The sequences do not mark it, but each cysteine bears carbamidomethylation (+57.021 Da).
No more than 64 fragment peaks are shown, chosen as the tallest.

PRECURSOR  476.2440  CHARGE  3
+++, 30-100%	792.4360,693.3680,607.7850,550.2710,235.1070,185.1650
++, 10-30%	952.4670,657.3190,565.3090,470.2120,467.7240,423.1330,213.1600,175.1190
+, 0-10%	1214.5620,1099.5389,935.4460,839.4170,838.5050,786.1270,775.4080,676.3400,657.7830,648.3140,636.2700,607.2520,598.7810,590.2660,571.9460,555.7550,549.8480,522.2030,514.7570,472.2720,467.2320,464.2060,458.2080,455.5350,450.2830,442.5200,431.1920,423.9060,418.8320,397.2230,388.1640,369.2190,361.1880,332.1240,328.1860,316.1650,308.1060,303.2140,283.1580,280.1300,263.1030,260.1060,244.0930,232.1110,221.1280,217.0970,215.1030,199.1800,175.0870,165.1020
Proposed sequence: LVDFCVQDFKR, probability 99%
Mods: only the fixed ones
Theoretical neutral mass: 1425.7075 Da
Matched intensity: 82%
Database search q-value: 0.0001
Source protein: Heat shock protein HSP70 (HSP70, A0A125YXI9)
Location: 238-248
Taxon: Toxoplasma gondii
Neutral mass: 1425.710 Da
What each peak is: 175.1190 -> y1+, 185.1650 -> a2+, 213.1600 -> b2+, 215.1030 -> internal-VD, 232.1110 -> internal-CV-CO, 235.1070 -> internal-DF-CO, 244.0930 -> internal-QD, 260.1060 -> internal-CV, 263.1030 -> internal-DF, 283.1580 -> y4++, 303.2140 -> y2+, 308.1060 -> internal-FC, 328.1860 -> b3+, 388.1640 -> internal-CVQ, 423.1330 -> internal-DFC, 450.2830 -> y3+, 522.2030 -> internal-VDFC, 550.2710 -> y8++, 565.3090 -> y4+, 598.7810 -> y9-H2O++, 607.7850 -> y9++, 648.3140 -> y10-H2O++, 657.3190 -> y10++, 676.3400 -> y5-NH3+, 693.3680 -> y5+, 775.4080 -> y6-NH3+, 792.4360 -> y6+, 935.4460 -> y7-NH3+, 952.4670 -> y7+, 1099.5389 -> y8+, 1214.5620 -> y9+

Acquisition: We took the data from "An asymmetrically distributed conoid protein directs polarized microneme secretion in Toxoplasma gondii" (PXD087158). The sample is from Toxoplasma gondii ME49. Proximity-labelling proteomics in Toxoplasma gondii to map protein neighbourhoods of the inner conoid. CF5-TurboID samples were compared with cytosolic TurboID controls, and N- and C-terminal ICAT TurboID fusions were compared with matching controls, with two to three biological replicates each. Sample conditions: extract: streptavidin enrichment of biotinylated proteins, in-gel tryptic digest. The proteins underwent trypsin digestion.